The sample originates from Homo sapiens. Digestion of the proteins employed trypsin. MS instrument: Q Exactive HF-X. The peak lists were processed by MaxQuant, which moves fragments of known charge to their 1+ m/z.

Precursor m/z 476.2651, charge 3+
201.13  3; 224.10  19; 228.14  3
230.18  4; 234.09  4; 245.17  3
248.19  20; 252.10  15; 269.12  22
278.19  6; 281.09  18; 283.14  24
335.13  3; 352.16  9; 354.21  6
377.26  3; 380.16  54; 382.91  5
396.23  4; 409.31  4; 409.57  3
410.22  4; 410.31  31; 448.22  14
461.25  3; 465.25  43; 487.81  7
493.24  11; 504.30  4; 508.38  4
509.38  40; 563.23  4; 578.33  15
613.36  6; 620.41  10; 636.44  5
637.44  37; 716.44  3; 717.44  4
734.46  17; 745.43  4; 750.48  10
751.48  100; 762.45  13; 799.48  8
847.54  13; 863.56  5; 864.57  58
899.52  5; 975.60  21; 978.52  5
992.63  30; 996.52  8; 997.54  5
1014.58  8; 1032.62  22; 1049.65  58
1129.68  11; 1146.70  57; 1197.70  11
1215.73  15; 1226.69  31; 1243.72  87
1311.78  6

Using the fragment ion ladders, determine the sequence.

Neutral mass 1425.773 Da (precursor m/z 476.2651, 3+).

y ladder (C-terminus first), start = water + proton (19.018):
y 248.19: +229.17 = a gap (residues unknown)
y 410.31: +162.12 = R(+6.02)
y 509.38: +99.07 = V
y 637.44: +128.06 = Q
y 751.48: +114.04 = N
y 864.57: +113.09 = L/I
y 992.63: +128.06 = Q
y 1049.65: +57.02 = G
y 1146.70: +97.05 = P
From the last y ion to the intact peptide (MH+): 280.08 = a gap (residues unknown)

Stepping through the b ions from the N-terminus, beginning from a proton (1.007):
b 281.09: +280.08 = a gap (residues unknown)
b 563.23: +282.14 = a gap (residues unknown)

So far the sequence reads <gap 280.08>PGQLNQVR[Label:13C(6)]<gap 229.17>, with masses in place of the unread parts. L = Leu or Ile.

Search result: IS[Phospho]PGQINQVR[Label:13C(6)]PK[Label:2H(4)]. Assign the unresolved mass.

- IS[Phospho]: calculated 280.082, observed 280.08
- PK[Label:2H(4)]: calculated 229.173, observed 229.17
Whole peptide: calculated 1425.774 Da, measured 1425.773.

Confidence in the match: very strong
Marked peaks: 228.14 int(IN); 230.18 y2-H2O; 248.19 y2; 281.09 b2; 283.14 int(PGQ); 382.91 y10(3+); 396.23 int(PGQI); 410.31 y3; 465.25 b5-H3PO4; 504.30 int(NQVR[Label:13C(6)]); 509.38 y4; 563.23 b5; 578.33 b6-H3PO4; 620.41 y5-NH3; 637.44 y5; 734.46 y6-NH3; 751.48 y6; 847.54 y7-NH3; 864.57 y7; 975.60 y8-NH3; 992.63 y8; 1032.62 y9-NH3; 1049.65 y9; 1129.68 y10-NH3; 1146.70 y10; 1215.73 y11-H3PO4